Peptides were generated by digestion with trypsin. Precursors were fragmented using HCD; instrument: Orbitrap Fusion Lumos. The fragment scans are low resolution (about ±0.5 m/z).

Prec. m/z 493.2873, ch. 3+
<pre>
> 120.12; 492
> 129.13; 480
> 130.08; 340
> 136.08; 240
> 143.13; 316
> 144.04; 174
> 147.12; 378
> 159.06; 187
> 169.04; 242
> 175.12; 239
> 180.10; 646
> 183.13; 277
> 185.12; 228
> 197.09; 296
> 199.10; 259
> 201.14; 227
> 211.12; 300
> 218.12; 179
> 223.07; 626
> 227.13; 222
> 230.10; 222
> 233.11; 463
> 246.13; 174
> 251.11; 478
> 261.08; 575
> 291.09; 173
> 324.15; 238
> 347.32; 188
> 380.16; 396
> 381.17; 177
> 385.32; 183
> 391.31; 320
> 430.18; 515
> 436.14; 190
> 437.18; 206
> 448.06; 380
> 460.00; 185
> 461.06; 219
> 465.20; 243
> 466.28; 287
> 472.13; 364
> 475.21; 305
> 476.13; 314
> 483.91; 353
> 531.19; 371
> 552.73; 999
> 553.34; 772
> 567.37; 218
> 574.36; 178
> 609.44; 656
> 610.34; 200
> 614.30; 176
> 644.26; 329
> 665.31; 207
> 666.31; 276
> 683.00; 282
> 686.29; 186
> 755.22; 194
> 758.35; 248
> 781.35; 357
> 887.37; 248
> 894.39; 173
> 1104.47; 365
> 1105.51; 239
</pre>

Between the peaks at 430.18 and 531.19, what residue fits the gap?
A residue mass of 101.05, that of threonine (T), matches the observed gap of 101.01.

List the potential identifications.
1) IM[+15.9949]IPLLHITPGEK - 0.99

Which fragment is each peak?
  129.13 y1-H2O
  147.12 y1
  233.11 a2
  261.08 b2
  391.31 y7(2+)
  430.18 y4
  448.06 y8(2+)
  465.20 b8-H2O(2+)
  531.19 y5
  552.73 y10(2+)
  609.44 y11(2+)
  644.26 y6
  666.31 b12(2+)
  683.00 y12(2+)
  781.35 y7
  894.39 y8
  1104.47 y10
  1105.51 y10 13C

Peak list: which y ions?
y1, y4, y5, y6, y7, y8, y10, y11 and y12.

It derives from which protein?
C2 domain-containing protein (A0A913Y428), residues 522 to 534 (other genes whose proteins hold it: 2).

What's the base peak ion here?
At m/z 552.73: y10(2+), corresponding to the last 10 residues (PLLHITPGEK), charge 2+.

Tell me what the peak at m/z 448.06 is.
m/z 448.06 is due to y8(2+), that is, the last 8 residues (LHITPGEK), charge 2+.